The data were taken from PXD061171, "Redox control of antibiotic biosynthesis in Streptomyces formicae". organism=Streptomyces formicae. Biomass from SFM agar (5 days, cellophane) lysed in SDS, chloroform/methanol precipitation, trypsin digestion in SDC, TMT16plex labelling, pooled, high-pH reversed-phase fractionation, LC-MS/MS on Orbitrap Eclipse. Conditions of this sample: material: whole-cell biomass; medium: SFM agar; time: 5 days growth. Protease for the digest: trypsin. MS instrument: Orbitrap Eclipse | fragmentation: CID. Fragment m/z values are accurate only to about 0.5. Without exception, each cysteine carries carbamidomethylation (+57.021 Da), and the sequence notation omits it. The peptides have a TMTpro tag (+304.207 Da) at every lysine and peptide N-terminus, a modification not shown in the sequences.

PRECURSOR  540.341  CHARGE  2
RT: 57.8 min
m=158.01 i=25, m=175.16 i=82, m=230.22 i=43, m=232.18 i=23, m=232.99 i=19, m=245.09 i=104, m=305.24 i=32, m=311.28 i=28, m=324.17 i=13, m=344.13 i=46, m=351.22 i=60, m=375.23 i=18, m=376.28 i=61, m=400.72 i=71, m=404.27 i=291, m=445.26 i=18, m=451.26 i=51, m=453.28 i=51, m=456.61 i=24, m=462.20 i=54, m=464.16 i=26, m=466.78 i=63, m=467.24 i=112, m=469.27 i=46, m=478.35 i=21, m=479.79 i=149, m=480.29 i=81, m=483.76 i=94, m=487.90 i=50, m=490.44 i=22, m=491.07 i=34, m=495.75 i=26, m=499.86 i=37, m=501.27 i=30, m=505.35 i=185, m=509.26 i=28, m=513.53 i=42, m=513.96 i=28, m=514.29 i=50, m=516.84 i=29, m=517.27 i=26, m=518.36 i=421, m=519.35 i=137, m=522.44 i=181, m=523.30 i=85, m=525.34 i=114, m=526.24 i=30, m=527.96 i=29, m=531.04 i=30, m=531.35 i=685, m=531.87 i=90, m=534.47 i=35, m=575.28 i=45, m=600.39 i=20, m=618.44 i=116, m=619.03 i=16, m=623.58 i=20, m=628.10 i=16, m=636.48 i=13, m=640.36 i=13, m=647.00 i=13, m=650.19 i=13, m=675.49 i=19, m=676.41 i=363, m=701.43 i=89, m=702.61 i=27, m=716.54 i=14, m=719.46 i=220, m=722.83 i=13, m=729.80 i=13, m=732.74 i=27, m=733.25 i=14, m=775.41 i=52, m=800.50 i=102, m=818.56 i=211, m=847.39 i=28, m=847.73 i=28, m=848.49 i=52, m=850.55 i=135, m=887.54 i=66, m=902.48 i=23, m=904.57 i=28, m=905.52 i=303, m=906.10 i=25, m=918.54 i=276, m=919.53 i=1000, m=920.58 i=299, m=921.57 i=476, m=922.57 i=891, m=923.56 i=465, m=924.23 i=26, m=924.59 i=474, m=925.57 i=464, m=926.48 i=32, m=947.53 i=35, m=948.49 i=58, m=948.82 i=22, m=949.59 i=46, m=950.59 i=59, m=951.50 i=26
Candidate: VTLTVSR
Confidence: 99%
Other possibilities: none found
Elemental formula: C41[13C]7H87N11[15N]2O14 | Calculated monoisotopic mass: 1078.6671 Da | Share of listed intensity explained: 28% | Bond coverage: 6 of 6 | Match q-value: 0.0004 | Measured neutral mass: 1078.667 Da | Residues the ladder does not order: none
Fragment assignments: y_1 at 175.16 | y_2-17 at 245.09 | a_1 at 376.28 | b_1 at 404.27 | y_4 at 462.20 | b_2 at 505.35 | p-18(2+) at 531.35 | y_5 at 575.28 | b_3-18 at 600.39 | b_3 at 618.44 | y_6 at 676.41 | b_4-18 at 701.43 | b_4-18 13C at 702.61 | b_4 at 719.46 | b_5-18 at 800.50 | b_5 at 818.56 | b_6-18 at 887.54 | b_6 at 905.52